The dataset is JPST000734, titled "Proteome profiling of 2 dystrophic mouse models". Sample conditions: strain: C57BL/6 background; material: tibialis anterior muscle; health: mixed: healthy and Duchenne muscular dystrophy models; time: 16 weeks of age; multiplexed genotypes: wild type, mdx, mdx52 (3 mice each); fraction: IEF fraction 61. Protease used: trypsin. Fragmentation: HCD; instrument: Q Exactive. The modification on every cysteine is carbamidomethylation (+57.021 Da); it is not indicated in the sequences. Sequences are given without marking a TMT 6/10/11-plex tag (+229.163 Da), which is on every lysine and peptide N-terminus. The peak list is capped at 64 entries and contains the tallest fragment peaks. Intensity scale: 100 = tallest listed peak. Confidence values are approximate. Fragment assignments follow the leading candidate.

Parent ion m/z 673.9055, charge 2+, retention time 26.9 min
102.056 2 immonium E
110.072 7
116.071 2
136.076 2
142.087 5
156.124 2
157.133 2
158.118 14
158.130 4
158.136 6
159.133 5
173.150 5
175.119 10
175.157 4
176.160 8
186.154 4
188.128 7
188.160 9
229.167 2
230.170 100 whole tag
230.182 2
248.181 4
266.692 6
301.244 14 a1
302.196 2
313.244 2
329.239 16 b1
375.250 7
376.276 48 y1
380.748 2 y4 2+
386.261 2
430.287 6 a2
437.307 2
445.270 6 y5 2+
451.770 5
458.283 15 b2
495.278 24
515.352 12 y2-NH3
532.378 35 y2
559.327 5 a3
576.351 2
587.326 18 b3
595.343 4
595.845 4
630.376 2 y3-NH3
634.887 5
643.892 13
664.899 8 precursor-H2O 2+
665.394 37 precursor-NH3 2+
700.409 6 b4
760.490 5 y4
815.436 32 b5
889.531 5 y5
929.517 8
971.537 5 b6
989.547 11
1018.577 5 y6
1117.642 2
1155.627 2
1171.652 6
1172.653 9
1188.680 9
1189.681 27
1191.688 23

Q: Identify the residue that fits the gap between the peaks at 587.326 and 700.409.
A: It works out to 113.083, which fits leucine or isoleucine (L/I) (residue mass 113.084).

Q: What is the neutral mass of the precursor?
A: (m/z − 1.00728) × 2 = 1345.796 Da.

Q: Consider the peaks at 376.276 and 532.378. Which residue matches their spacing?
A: Measured gap 156.102 versus residue mass 156.101: a match to arginine (R).

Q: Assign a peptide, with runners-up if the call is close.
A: VEELDRK 99%

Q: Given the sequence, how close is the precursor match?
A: Against the calculated m/z of 673.9058, the error is -0.5 ppm.

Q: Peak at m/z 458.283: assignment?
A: The peak at m/z 458.283 is the ion b2, which here means the first 2 residues (VE), charge 1+.